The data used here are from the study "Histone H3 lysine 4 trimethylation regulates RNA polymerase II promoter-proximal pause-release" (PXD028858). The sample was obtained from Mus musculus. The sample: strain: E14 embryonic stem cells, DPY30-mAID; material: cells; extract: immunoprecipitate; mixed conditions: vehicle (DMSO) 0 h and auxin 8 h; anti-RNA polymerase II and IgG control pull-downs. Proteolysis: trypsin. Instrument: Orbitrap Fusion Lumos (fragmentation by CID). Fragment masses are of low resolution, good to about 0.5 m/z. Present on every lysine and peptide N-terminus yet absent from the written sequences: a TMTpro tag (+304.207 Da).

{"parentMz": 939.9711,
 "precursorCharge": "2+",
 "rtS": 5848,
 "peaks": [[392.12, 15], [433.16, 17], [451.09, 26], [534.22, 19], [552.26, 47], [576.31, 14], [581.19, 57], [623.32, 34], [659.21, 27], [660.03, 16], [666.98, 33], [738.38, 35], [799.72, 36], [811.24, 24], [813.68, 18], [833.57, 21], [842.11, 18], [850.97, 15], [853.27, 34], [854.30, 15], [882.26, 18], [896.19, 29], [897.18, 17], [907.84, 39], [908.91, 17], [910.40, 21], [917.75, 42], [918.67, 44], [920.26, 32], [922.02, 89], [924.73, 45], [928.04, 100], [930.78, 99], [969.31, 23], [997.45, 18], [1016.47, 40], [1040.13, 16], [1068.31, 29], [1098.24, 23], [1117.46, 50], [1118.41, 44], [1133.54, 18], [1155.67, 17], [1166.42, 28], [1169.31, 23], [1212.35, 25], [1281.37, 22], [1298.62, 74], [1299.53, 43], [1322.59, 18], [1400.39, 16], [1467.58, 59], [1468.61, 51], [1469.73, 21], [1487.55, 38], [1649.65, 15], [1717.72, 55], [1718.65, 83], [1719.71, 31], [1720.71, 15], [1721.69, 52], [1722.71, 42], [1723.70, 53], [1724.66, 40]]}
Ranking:
#1 SSTSGSASSLESGVYR	99%
Modified residues: only the fixed ones | Calculated monoisotopic mass: 1877.9291 Da | Precursor mass error: -0.8 ppm | Explained intensity: 28% | Bond coverage: 10 of 15 | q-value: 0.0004 | Residues the ladder does not order: S9-L10, S12-R16
Assignments: precursor-H2O^2 (930.78), b11 (1298.62), y5 (581.19), a3 (552.26), y13 (1299.53), y15 (1487.55), y10 (1068.31), a2 (451.09), y12 (1212.35), b6 (811.24), b8 (969.31), b10 (1169.31), y8 (910.40), y9 (997.45), b7 (882.26), y11 (1155.67), y14 (1400.39), b1 (392.12)